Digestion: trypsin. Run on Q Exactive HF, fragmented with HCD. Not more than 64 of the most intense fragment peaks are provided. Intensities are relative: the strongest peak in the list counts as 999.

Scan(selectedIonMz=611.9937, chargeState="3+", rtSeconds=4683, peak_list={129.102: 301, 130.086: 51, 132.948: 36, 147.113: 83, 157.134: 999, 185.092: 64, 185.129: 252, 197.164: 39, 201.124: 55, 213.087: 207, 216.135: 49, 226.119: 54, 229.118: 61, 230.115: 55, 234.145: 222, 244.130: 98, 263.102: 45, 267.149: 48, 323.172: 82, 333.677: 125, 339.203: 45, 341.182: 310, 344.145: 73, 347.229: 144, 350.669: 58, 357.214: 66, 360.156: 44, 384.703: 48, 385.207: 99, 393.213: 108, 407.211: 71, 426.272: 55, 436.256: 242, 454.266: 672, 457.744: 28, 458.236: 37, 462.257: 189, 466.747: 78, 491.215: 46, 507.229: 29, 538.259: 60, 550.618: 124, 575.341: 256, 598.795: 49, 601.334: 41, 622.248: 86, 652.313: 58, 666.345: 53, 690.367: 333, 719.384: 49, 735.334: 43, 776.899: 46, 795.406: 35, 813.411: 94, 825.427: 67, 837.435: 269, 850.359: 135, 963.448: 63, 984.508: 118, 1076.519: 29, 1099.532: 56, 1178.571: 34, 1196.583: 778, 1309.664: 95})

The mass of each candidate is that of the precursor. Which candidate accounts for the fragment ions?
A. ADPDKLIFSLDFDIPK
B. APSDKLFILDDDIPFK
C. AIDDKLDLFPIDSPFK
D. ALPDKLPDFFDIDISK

D

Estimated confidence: high, 99%
Assignments:
157.134 a2
1196.583 y10
454.266 internal LPDK
690.367 y6
341.182 internal PDK
129.102 y1-18
837.435 y7
575.341 y5
185.129 b2
234.145 y2
213.087 internal PD
462.257 y4
347.229 y3
550.618 y14^3+
984.508 y8
244.130 internal DK
1309.664 y11
622.248 internal PDFFD
147.113 y1
344.145 internal DID
825.427 y14^2+
357.214 internal DKL
185.092 internal PD-28
229.118 internal DI
1099.532 y9
201.124 internal IS
666.345 internal PDKLPD
130.086 y1-17
719.384 y12^2+
216.135 y2-18
598.795 y10^2+
776.899 y13^2+
491.215 internal FDID
263.102 internal DF
360.156 internal PDF
735.334 internal PDFFDI
1178.571 y10-18